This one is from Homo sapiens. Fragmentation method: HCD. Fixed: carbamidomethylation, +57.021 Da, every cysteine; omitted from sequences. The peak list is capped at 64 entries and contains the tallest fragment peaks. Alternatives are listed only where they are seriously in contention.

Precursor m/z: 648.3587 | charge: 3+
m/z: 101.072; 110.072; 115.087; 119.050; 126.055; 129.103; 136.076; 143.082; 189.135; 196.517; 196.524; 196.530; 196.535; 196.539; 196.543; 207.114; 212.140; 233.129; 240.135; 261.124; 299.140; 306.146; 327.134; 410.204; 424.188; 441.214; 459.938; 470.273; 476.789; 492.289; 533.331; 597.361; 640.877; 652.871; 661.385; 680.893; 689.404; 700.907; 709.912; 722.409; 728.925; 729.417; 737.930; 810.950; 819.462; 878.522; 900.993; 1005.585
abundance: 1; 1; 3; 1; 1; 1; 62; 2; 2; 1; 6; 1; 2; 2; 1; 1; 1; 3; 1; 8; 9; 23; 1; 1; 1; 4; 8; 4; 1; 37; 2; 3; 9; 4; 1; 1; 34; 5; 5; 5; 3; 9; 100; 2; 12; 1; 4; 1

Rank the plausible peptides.
- AAYYPPSQIARLRPSPR (confidence 99%)

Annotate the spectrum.
imm(Q) 101.072, a2 115.087, imm(Y) 136.076, b2 143.082, internal YP-28 233.129, internal YP 261.124, internal YY-28 299.140, b3 306.146, internal YY 327.134, internal PPSQ 410.204, y8^2 476.789, y9^2 533.331, y10^2 597.361, y11^2 640.877, y12-17^2 680.893, y12^2 689.404, y13-18^2 728.925, y13-17^2 729.417, y13^2 737.930, y14-17^2 810.950, y14^2 819.462, y15^2 900.993

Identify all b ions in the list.
b2 and b3.

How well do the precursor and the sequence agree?
The error is +0.3 ppm relative to the theoretical m/z of 648.3585.

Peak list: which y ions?
y8, y9, y10, y11, y12, y13, y14 and y15.

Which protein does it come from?
Polyadenylate-binding protein 3 (PABPC3, Q9H361), residues 414 to 430.